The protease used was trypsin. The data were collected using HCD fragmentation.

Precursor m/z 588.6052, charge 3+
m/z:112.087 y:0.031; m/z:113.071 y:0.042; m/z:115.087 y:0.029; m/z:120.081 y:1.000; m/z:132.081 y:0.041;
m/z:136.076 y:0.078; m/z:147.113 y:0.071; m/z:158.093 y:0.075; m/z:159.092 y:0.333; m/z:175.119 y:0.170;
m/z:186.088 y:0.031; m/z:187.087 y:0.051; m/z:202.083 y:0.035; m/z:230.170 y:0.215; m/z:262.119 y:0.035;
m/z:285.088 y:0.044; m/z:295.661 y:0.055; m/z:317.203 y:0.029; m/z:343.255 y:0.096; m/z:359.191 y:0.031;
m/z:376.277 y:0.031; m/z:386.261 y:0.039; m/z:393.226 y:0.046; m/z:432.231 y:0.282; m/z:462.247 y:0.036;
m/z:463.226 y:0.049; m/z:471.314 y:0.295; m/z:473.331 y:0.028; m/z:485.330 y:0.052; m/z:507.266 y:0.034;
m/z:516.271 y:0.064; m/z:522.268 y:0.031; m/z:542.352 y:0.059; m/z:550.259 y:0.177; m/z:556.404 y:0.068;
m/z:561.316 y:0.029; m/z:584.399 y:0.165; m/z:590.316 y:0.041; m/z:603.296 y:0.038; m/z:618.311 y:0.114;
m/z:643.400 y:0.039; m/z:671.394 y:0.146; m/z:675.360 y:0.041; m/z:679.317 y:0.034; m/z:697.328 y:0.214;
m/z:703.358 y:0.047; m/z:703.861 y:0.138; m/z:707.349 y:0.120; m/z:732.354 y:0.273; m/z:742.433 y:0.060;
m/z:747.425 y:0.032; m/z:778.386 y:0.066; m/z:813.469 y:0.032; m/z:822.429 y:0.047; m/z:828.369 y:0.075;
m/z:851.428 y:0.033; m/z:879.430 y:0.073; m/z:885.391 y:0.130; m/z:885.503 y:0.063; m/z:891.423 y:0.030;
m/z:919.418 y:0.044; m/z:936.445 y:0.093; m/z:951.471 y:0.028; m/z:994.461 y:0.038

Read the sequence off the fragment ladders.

Precursor at m/z 588.6052 and 3+, hence neutral mass 1762.794 Da.

y series, C-terminal end first, starting from the mass of water plus a proton (19.018):
y1 175.119: +156.101 = R
y 463.226: +288.107 = a mass that would fit C(+57.02) + Q
y 550.259: +87.033 = S
y 697.328: +147.069 = F
y 828.369: +131.041 = M
y 885.391: +57.022 = G
Last y ion to whole peptide (MH+): 878.41 = a gap (residues unknown)

b ions, from the N-terminus, starting at a proton (1.007):
b1 317.203: +316.196 = S with the terminal +229.16
b2 432.231: +115.028 = D
b3 618.311: +186.080 = W
b4 732.354: +114.043 = N
b5 879.430: +147.076 = F
b6 936.445: +57.015 = G

Sequence with mass gaps: [+229.1629]-SDWNFGMFS(288.107 Da)R.

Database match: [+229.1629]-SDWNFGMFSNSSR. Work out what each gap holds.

NSS weighs 288.107, for the gap of 288.107.
Total: 1762.794 Da calculated, 1762.794 Da from the precursor.

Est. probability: 0.99
Ions assigned: 112.087 = immonium R-NH3; 120.081 = immonium F; 158.093 = y1-NH3; 159.092 = immonium W; 175.119 = y1; 202.083 = int(SN); 230.170 = intact tag; 262.119 = int(NF); 317.203 = b1; 432.231 = b2; 463.226 = y4; 550.259 = y5; 590.316 = a3; 618.311 = b3; 679.317 = y6-H2O; 697.328 = y6; 732.354 = b4; 828.369 = y7; 851.428 = a5; 879.430 = b5; 885.391 = y8; 919.418 = b6-NH3; 936.445 = b6